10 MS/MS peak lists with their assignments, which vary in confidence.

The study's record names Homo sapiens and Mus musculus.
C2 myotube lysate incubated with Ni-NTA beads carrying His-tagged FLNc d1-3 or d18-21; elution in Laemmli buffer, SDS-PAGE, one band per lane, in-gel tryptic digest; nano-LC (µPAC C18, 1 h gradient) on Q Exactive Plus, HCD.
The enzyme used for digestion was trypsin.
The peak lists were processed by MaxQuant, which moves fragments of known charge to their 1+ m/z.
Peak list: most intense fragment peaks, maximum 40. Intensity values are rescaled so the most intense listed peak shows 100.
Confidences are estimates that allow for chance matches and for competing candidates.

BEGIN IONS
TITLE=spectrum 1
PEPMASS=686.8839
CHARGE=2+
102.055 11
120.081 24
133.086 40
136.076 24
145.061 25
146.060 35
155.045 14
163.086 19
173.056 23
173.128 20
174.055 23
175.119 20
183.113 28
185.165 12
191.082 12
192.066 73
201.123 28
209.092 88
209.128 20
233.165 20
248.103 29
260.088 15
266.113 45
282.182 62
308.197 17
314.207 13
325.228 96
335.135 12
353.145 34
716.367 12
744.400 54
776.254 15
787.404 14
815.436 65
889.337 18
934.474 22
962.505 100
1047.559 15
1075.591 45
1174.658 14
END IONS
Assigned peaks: none
Peptide matches: no reliable match

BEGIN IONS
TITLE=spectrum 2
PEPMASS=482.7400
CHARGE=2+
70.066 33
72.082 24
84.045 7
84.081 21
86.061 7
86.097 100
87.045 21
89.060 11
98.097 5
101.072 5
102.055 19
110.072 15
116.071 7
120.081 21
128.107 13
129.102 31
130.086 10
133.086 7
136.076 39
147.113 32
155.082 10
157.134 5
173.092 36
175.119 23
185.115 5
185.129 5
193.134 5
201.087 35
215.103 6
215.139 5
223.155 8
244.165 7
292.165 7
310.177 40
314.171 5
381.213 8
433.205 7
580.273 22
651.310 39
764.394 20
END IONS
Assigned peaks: 175.12: y1 +R; 433.21: y3 +E[+14.0157]D; 580.27: y4 +F; 651.31: y5 +A; 764.39: y6 +I; 201.09: b2 +AE; 314.17: b3 +I; 173.09: a2; 157.13: internal IA-CO; 185.13: internal IA; 84.05: E-H2O immonium; 86.10: L/I immonium; 102.06: E immonium; 120.08: F immonium
Peptide matches:
1. AEIAFE[+14.0157]DR, 70%
2. AEIAFED[+14.0157]R, 15%
The fragments leave the site open.

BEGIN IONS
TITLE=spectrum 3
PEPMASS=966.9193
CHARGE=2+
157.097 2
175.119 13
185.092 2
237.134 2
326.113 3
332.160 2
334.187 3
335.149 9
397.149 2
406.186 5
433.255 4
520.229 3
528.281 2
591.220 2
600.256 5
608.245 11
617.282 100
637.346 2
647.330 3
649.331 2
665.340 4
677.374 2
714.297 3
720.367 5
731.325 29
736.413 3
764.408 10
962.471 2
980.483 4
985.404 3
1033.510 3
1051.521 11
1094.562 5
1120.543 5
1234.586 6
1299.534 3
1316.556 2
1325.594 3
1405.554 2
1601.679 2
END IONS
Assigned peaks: 175.12: y1 +R; 326.11: y2 +C[+47.9847]; 397.15: y3 +A; 608.25: y5 +PN; 1405.55: y12; 1601.68: y14 +PV; 185.09: b2 +SP; 332.16: b3 +F; 528.28: b5 +PV; 665.34: b6 +H; 764.41: b7 +V; 980.48: b9 +SE; 1051.52: b10 +A; 1325.59: b12 +C[+57.0215]N; 591.22: y5-NH3; 647.33: b6-H2O; 962.47: b9-H2O; 1033.51: b10-H2O; 157.10: a2; 637.35: a6; 736.41: a7; 334.19: internal PVH; 433.26: internal PVHV; 649.33: internal PVHVSE; 677.37: internal PFPVHV
Peptide matches:
1. SPFPVHVSEAC[+57.0215]NPNAC[+47.9847]R, 90%
Molecular formula: C79H121N25O28S2; Backbone bonds with an ion: 11 of 16

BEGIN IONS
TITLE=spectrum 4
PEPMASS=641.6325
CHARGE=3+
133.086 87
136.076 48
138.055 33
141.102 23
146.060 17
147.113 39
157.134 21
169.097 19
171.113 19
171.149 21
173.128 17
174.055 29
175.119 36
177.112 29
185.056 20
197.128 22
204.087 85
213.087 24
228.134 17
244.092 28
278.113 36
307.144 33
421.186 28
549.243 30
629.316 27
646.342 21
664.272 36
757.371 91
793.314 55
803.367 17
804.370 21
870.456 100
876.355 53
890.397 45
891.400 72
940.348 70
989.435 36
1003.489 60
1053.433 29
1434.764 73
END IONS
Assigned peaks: 147.11: y1 +K; 307.14: y2 +C[+57.0215]; 421.19: y3 +N; 549.24: y4 +Q; 664.27: y5 +D; 793.31: y6 +E; 940.35: y7 +M[+15.9949]; 1053.43: y8 +I; 629.32: b5; 757.37: b6 +Q; 870.46: b7 +I; 876.36: y7-CH4SO; 989.44: y8-CH4SO
Peptide matches:
1. KLE[+14.0157]EDQIIM[+15.9949]EDQNC[+57.0215]K, 40%
2. KLEE[+14.0157]DQIIM[+15.9949]EDQNC[+57.0215]K, 40%
3. KLEED[+14.0157]QIIM[+15.9949]EDQNC[+57.0215]K, 10%
The fragments leave the site open.

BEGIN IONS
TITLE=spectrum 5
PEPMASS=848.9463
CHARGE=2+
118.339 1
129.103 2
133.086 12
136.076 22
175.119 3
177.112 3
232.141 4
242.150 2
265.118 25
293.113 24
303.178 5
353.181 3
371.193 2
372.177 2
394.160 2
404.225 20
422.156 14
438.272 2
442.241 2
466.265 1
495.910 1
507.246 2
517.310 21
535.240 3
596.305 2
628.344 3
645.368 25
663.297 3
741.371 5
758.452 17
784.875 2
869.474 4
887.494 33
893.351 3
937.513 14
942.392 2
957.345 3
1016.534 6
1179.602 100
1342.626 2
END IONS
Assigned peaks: 175.12: y1 +R; 232.14: y2 +G; 663.30: y7; 242.15: b2 +QL
Peptide matches:
1. QLPRPRGSAAASSGEGR, 75%
2. other, 25%

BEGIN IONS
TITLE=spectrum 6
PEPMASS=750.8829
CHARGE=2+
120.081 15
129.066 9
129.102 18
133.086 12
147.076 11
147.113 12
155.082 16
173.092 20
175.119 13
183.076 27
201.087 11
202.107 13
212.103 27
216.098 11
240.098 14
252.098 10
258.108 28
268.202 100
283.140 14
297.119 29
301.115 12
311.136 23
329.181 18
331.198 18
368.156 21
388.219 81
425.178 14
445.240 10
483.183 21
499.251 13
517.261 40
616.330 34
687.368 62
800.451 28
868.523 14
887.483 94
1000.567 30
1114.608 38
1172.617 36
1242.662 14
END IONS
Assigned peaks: none
Peptide matches: no confident match

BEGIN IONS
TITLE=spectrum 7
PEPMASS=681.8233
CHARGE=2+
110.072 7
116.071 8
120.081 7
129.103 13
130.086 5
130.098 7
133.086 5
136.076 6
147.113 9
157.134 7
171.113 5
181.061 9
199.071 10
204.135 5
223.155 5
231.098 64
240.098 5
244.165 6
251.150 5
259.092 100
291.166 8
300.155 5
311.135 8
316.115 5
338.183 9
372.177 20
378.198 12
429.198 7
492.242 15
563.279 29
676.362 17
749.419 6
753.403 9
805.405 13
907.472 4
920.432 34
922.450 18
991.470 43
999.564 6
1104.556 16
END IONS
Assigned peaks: none
Peptide matches: not identified

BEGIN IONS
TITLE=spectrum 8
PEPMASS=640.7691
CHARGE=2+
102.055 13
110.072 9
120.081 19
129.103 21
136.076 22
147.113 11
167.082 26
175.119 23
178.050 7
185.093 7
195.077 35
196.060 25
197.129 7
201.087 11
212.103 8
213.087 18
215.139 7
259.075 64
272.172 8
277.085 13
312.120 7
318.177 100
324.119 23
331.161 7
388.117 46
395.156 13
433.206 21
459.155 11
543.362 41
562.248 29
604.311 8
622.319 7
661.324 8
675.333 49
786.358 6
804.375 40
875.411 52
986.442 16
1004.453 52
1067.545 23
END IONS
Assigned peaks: 175.12: y1 +R; 318.18: y2 +E[+14.0157]; 433.21: y3 +D; 562.25: y4 +E; 675.33: y5 +L; 804.38: y6 +E; 875.41: y7 +A; 1004.45: y8 +E; 277.09: b2 +EM[+15.9949]; 786.36: y6-H2O; 986.44: y8-H2O; 213.09: b2-CH4SO; 259.08: b2-H2O; 388.12: b3-H2O; 459.16: b4-H2O; 102.06: a1; 201.09: internal EA
Peptide matches:
1. EM[+15.9949]EAELEDE[+14.0157]R, 90%
Molecular formula: C50H81N13O24S; Backbone bonds with an ion: 8 of 9

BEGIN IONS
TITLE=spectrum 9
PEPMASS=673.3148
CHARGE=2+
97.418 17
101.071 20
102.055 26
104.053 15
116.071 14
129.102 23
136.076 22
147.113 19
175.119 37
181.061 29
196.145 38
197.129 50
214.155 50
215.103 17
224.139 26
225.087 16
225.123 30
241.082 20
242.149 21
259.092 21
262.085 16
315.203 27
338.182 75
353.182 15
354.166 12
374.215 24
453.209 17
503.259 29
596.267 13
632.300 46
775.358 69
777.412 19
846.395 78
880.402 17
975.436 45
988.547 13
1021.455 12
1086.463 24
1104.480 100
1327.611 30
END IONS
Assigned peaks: 175.12: y1 +R; 374.22: y3 +AQ; 503.26: y4 +E; 632.30: y5 +E; 775.36: y6 +E[+14.0157]; 846.40: y7 +A; 975.44: y8 +E; 1104.48: y9 +E; 242.15: b2 +QL; 1086.46: y9-H2O; 224.14: b2-H2O; 225.12: b2-NH3; 353.18: b3-H2O; 354.17: b3-NH3; 101.07: a1; 214.16: a2; 215.10: internal AE[+14.0157]; 241.08: internal EE-H2O; 259.09: internal EE; 102.06: E immonium
Peptide matches:
1. QLEEAE[+14.0157]EEAQR, 90%
Molecular formula: C54H88N16O24; Backbone bonds with an ion: 8 of 10

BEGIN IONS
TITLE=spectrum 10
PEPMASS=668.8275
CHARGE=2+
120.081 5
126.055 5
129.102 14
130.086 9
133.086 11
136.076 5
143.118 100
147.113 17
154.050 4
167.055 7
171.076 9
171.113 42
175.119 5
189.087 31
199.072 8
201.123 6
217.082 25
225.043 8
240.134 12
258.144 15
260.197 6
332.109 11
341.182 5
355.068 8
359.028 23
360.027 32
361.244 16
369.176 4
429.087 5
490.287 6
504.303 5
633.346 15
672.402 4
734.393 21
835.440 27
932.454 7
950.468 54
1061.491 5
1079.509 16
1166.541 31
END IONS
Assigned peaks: 147.11: y1 +K; 260.20: y2 +L; 361.24: y3 +T; 490.29: y4 +E; 633.35: y5 +E[+14.0157]; 734.39: y6 +T; 835.44: y7 +T; 950.47: y8 +D; 1079.51: y9 +E; 1166.54: y10 +S; 171.11: b2 +GL; 258.14: b3 +S; 129.10: y1-H2O; 130.09: y1-NH3; 932.45: y8-H2O; 1061.49: y9-H2O; 240.13: b3-H2O; 369.18: b4-H2O; 143.12: a2; 189.09: internal SE-CO; 199.07: internal SE-H2O; 201.12: internal LS; 217.08: internal SE; 332.11: internal SED
Peptide matches:
1. GLSEDTTE[+14.0157]ETLK, 45%
2. GLSEDTTEE[+14.0157]TLK, 40%
The fragments leave the site open.